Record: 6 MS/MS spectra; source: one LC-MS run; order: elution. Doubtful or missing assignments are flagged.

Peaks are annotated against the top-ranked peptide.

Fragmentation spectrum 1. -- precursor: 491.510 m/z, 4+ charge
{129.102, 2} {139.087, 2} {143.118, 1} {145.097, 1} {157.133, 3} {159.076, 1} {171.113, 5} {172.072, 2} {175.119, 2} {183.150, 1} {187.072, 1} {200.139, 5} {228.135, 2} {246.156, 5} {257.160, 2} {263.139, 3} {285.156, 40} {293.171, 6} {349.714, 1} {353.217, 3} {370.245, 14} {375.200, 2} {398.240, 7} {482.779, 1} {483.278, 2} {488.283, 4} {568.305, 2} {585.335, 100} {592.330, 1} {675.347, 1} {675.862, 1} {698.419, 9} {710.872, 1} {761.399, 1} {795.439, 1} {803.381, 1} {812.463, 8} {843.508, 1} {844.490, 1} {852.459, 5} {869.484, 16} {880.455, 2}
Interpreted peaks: 675.347 -> y12++ | 710.872 -> y13++ | 761.399 -> y14++ | 129.102 -> y1-H2O+ | 200.139 -> y2-H2O+ | 157.133 -> a2+
Peptide: ALDAATAALDNKFAEDKAK, uncertain
Precursor neutral mass: 1962.011 Da
Probably mixed in: LGNLPLEAR [z=2] - 171.113 -> b2+ | 175.119 -> y1+ | 246.156 -> y2+ | 285.156 -> b3+ | 375.200 -> y3+ | 398.240 -> b4+ | 488.283 -> y4+ | 585.335 -> y5+ | 698.419 -> y6+ | 812.463 -> y7+ | 869.484 -> y8+

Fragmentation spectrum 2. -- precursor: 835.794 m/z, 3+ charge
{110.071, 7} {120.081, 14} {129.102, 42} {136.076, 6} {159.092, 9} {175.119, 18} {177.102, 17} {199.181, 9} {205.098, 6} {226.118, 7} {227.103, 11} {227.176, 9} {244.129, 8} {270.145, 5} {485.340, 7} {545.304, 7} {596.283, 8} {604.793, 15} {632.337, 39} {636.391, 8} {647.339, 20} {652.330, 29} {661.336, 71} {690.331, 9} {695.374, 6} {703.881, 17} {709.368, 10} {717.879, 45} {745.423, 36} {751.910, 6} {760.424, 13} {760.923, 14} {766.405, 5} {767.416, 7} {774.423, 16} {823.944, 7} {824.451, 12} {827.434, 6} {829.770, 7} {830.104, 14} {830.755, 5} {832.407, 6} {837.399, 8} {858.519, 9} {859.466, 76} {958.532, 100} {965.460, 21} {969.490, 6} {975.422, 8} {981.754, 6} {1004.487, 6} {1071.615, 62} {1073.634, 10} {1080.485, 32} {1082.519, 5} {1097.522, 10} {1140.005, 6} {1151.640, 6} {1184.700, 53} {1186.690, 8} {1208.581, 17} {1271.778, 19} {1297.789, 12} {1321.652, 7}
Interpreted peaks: 175.119 -> y1+ | 545.304 -> y4+ | 632.337 -> y5+ | 745.423 -> y6+ | 859.466 -> y7+ | 958.532 -> y8+ | 1071.615 -> y9+ | 1184.700 -> y10+ | 1297.789 -> y11+ | 205.098 -> b2+ | 690.331 -> b6+ | 837.399 -> b7+ | 965.460 -> b8+ | 1080.485 -> b9+ | 1208.581 -> b10+ | 604.793 -> b10++ | 661.336 -> b11++ | 717.879 -> b12++ | 774.423 -> b13++ | 596.283 -> b10-NH3++ | 652.330 -> b11-H2O++ | 709.368 -> b12-NH3++ | 177.102 -> a2+ | 199.181 -> int(IL-CO) | 227.176 -> int(IL) | 244.129 -> int(DK) | 120.081 -> Imm-F
Peptide: GFNNTRFQDKILIVNLSQLER, secure
Calculated monoisotopic mass: 2504.3500 Da
Precursor neutral mass: 2504.360 Da

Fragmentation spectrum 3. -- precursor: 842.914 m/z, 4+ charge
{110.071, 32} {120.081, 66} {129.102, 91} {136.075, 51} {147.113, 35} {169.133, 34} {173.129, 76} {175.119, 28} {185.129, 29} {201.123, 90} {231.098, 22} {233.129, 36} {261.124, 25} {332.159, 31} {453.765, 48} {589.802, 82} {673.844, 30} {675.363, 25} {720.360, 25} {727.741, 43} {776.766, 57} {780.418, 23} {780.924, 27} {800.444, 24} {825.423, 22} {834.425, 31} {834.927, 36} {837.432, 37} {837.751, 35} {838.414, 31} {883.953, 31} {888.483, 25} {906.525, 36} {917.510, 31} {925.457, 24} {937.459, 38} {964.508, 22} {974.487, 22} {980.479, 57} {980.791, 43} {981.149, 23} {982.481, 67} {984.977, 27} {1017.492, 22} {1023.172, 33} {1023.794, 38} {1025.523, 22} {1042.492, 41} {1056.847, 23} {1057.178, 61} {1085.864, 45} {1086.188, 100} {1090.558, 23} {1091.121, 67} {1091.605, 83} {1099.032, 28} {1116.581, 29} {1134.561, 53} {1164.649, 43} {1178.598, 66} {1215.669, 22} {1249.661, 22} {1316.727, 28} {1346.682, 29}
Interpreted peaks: 147.113 -> y1+ | 906.525 -> y7+ | 453.765 -> y7++ | 1249.661 -> y10+ | 1056.847 -> y26+++ | 201.123 -> b2+ | 129.102 -> y1-H2O+ | 173.129 -> a2+ | 838.414 -> p-H2O++++ | 136.075 -> Imm-Y | 1057.178 -> y26+++ isotope
Peptide: ISTEEEDEEEKLEAKMDILDDPVRMYLK, probable
Calculated monoisotopic mass: 3367.6051 Da
Precursor neutral mass: 3367.627 Da

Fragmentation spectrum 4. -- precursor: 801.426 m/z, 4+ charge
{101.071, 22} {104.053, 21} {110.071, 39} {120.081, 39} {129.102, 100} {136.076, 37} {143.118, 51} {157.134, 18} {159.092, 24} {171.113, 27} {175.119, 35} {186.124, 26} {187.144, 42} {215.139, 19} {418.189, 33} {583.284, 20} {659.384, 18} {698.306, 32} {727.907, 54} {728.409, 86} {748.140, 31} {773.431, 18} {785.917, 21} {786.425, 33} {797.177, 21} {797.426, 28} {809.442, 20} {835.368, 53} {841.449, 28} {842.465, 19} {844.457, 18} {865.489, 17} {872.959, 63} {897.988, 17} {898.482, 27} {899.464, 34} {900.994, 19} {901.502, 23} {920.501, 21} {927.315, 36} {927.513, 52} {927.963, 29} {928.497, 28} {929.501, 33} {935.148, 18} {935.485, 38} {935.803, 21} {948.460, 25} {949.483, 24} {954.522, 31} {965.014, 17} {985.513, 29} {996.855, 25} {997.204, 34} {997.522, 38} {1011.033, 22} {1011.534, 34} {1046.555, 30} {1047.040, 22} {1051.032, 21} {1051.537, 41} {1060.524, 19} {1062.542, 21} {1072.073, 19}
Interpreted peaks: 175.119 -> y1+ | 583.284 -> y5+ | 698.306 -> y6+ | 835.368 -> y7+ | 418.189 -> y7++ | 948.460 -> y8+ | 935.148 -> y24+++ | 996.855 -> y26+++ | 215.139 -> b2+ | 841.449 -> b15++ | 897.988 -> b16++ | 954.522 -> b17++ | 187.144 -> a2+ | 797.177 -> p-NH3++++ | 110.071 -> Imm-H | 120.081 -> Imm-F | 136.076 -> Imm-Y | 797.426 -> p-NH3++++ isotope | 898.482 -> b16++ isotope | 935.485 -> y24+++ isotope
Peptide: TLGKAYKDRYSNLGNLLFSLLHDSSYAR, probable
Calculated monoisotopic mass: 3201.6571 Da
Precursor neutral mass: 3201.675 Da

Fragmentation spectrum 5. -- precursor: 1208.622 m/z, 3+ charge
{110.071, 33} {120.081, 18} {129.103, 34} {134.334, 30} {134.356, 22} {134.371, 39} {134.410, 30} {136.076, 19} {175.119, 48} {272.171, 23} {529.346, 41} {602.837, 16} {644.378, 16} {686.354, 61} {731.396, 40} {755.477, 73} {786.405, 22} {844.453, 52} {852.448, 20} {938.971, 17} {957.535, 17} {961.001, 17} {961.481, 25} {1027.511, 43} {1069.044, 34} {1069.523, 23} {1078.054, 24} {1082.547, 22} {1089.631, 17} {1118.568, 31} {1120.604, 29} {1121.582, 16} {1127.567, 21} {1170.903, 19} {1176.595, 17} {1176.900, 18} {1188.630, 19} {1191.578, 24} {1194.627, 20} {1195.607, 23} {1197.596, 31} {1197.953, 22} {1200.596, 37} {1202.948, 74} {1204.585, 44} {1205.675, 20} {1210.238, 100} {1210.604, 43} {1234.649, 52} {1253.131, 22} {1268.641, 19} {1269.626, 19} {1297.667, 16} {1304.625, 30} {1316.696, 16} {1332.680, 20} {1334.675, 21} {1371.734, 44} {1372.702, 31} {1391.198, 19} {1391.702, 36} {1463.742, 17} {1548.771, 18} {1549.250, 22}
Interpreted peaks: 175.119 -> y1+ | 529.346 -> y4+ | 644.378 -> y5+ | 844.453 -> y7+ | 957.535 -> y8+ | 1120.604 -> y9+ | 1234.649 -> y10+ | 686.354 -> y11++ | 786.405 -> y13++ | 1210.604 -> y21++ | 1089.631 -> b9+ | 602.837 -> b10++ | 731.396 -> b13++ | 852.448 -> b15++ | 1195.607 -> b21++ | 120.081 -> b2-NH3++ | 961.001 -> b17-NH3++ | 1069.044 -> b19-NH3++ | 1118.568 -> b20-NH3++ | 1202.948 -> p-NH3+++ | 110.071 -> Imm-H | 136.076 -> Imm-Y
Peptide: RVILHELLDDAADLESFDTVHNYIAEDQIIR, probable
Calculated monoisotopic mass: 3622.8267 Da
Precursor neutral mass: 3622.844 Da

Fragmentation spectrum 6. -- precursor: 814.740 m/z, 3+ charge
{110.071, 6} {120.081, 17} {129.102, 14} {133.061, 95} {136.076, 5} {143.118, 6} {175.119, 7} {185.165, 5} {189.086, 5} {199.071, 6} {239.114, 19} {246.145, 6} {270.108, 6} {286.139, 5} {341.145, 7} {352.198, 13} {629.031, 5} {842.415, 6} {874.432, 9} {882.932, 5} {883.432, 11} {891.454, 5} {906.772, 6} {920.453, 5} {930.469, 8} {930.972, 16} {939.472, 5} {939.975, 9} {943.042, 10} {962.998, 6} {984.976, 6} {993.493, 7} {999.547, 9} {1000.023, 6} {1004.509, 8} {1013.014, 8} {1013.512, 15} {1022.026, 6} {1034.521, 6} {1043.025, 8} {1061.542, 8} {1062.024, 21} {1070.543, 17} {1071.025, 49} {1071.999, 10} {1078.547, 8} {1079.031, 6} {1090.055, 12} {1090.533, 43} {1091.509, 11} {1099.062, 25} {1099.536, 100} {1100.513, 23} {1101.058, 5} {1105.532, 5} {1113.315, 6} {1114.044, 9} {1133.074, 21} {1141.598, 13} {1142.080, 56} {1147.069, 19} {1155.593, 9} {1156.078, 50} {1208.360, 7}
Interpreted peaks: 133.061 -> y1+ | 246.145 -> y2+ | 882.932 -> b15++ | 939.472 -> b16++ | 1013.014 -> b17++ | 286.139 -> y3-NH3+ | 199.071 -> b2-H2O+ | 270.108 -> b3-H2O+ | 341.145 -> b4-H2O+ | 930.469 -> b16-H2O++ | 1147.069 -> b20-NH3++ | 189.086 -> a2+ | 120.081 -> Imm-F | 930.972 -> b16-H2O++ isotope | 939.975 -> b16++ isotope | 1013.512 -> b17++ isotope
Peptide: ESAAVELARFFREEELFDGLN, probable
Calculated monoisotopic mass: 2441.1863 Da
Precursor neutral mass: 2441.198 Da

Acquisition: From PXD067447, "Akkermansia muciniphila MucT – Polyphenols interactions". Taxon: Akkermansia muciniphila ATCC BAA-835. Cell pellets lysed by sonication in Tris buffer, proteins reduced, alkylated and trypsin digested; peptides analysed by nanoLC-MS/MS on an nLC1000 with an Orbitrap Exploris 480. The sample: strain: MucT (ATCC BAA-835); material: cells; medium: basal medium; treatment: vehicle control; time: 12 h. Digestion: trypsin. Peptides were fragmented with HCD and the spectra were recorded on Orbitrap Exploris 480.